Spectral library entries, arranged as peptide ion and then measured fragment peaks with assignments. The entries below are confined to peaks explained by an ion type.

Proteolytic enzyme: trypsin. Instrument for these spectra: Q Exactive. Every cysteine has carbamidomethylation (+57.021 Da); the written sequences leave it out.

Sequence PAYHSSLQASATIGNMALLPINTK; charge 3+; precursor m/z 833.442
172.072 3 internal-GN
173.093 4 y3-17^2
183.150 9 internal-LP-28
211.144 3 internal-LP
216.098 3 internal-NT
248.161 4 y2
285.156 3 internal-IGN
303.112 3 internal-GNM
317.128 3 internal-NMA
325.187 15 internal-PIN
332.160 2 b3
345.176 3 y3-17
362.204 19 y3
426.235 7 internal-PINT
469.220 4 b4
521.751 2 b10^2
522.254 2 b10^2 M+1
554.330 9 y5-18
555.314 2 y5-17
572.341 100 y5
598.789 3 b12-18^2
607.792 2 b12^2
643.282 5 b6
685.425 26 y6
756.368 4 b7
798.509 15 y7
869.548 28 y8
884.426 15 b8
955.461 13 b9
1000.587 4 y9
1095.519 4 b11-18
1113.529 2 b11
1114.535 2 b11 M+1
1114.632 2 y10
1154.626 4 y11-17
1171.651 18 y11
1196.566 11 b12-18
1214.580 7 b12
1327.662 3 b13
How sure: very strong